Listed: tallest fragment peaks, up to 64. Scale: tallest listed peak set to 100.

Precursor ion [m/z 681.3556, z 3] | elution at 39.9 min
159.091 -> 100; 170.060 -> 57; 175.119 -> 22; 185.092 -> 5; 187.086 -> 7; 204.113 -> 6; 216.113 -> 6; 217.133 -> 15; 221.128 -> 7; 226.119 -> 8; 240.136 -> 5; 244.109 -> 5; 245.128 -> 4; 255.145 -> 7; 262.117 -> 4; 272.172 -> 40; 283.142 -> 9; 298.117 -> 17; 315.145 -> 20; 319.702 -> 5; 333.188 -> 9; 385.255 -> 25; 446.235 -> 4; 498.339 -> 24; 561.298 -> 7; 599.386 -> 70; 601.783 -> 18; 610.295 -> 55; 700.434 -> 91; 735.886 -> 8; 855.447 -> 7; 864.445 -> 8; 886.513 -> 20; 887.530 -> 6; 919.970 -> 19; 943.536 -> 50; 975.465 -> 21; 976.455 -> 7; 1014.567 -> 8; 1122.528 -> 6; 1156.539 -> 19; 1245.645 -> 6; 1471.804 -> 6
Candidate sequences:
1. WQEKPQGSSAGWTTLLPR - 0.99
Mods: none
Formula: C92H140N26O27
Theoretical neutral mass: 2041.0381 Da
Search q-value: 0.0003
Observed mass: 2041.045 Da
Order taken from the database: W1-Q2, E3-K4, P5-Q6, G7-S9
What each peak is:
159.091 -> 100 [immonium W]; 170.060 -> 57 [unassigned]; 175.119 -> 22 [y1]; 185.092 -> 5 [unassigned]; 187.086 -> 7 [unassigned]; 204.113 -> 6 [unassigned]; 216.113 -> 6 [GW-28 internal]; 217.133 -> 15 [unassigned]; 221.128 -> 7 [unassigned]; 226.119 -> 8 [PQ internal]; 240.136 -> 5 [unassigned]; 244.109 -> 5 [GW internal]; 245.128 -> 4 [unassigned]; 255.145 -> 7 [y2-17]; 262.117 -> 4 [unassigned]; 272.172 -> 40 [y2]; 283.142 -> 9 [unassigned]; 298.117 -> 17 [b2-17]; 315.145 -> 20 [b2]; 319.702 -> 5 [unassigned]; 333.188 -> 9 [unassigned]; 385.255 -> 25 [y3]; 446.235 -> 4 [unassigned]; 498.339 -> 24 [y4]; 561.298 -> 7 [unassigned]; 599.386 -> 70 [y5]; 601.783 -> 18 [unassigned]; 610.295 -> 55 [unassigned]; 700.434 -> 91 [y6]; 735.886 -> 8 [y14(2+)]; 855.447 -> 7 [y16-18(2+)]; 864.445 -> 8 [unassigned]; 886.513 -> 20 [y7]; 887.530 -> 6 [unassigned]; 919.970 -> 19 [y17-17(2+)]; 943.536 -> 50 [y8]; 975.465 -> 21 [unassigned]; 976.455 -> 7 [unassigned]; 1014.567 -> 8 [y9]; 1122.528 -> 6 [unassigned]; 1156.539 -> 19 [b11]; 1245.645 -> 6 [y12]; 1471.804 -> 6 [unassigned]

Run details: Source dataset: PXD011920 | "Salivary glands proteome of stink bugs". Comparative proteomics of salivary glands from two phytophagous stink bugs, the invasive brown marmorated stink bug and the native southern green stink bug, to characterise salivary proteins potentially involved in plant-insect interactions. Salivary glands were dissected from mature females of each species and analysed by LC-MS/MS. Conditions of this sample: material: salivary glands (mature females); extract: soluble protein, trypsin digest. The digestion used trypsin. The experiment used Q Exactive Plus as its mass spectrometer.